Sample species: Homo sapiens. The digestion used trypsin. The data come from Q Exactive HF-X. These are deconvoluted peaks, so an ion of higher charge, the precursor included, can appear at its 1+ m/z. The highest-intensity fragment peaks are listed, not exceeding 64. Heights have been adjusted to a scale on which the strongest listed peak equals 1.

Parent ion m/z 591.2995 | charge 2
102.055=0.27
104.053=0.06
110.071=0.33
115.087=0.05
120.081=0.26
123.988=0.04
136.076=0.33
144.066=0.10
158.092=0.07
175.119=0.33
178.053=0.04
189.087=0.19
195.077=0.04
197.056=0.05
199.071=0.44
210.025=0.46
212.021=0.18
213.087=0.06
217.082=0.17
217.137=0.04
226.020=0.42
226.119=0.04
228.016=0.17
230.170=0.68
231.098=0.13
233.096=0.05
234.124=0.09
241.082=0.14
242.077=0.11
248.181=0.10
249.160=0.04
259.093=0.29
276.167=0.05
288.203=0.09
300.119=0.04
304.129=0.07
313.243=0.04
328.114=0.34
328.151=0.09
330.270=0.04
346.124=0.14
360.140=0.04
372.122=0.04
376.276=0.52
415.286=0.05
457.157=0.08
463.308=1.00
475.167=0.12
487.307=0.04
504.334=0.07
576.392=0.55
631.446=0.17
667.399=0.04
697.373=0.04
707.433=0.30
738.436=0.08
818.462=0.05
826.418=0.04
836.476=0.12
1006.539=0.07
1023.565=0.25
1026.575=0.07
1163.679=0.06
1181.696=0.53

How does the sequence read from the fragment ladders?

The precursor, m/z 591.2995 with charge state 2+, has neutral mass 1180.584 Da.

y ladder, read from the C-terminal end, beginning with water plus a proton (19.018):
y1 376.276: +357.258 = K(+229.16)
y2 463.308: +87.032 = S
y3 576.392: +113.084 = L/I
y4 707.433: +131.041 = M
y5 836.476: +129.043 = E
Gap between the last y ion and the whole peptide (MH+): 345.12 = a gap, not read here

b ladder (N-terminus first), start = proton (1.007):
b2 217.082: +216.075 = a gap (could be D + T, or E + S, in either order)
b3 346.124: +129.042 = E
b4 475.167: +129.043 = E

Partial sequence: {216.075}EEMLSK[+229.1629]. I and L are not distinguished.

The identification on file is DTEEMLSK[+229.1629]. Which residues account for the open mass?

DT accounts for the 216.075 gap (calc. 216.075).
Its calculated mass is 1180.585 Da, and the precursor gives 1180.584.

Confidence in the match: 99%
Fragment assignments: 102.055 imm E | 104.053 imm M | 189.087 a2 | 199.071 b2-18 | 217.082 b2 | 230.170 intact tag | 328.114 b3-18 | 346.124 b3 | 360.140 internal-TEE | 376.276 y1 | 457.157 b4-18 | 463.308 y2 | 475.167 b4 | 576.392 y3 | 707.433 y4 | 818.462 y5-18 | 836.476 y5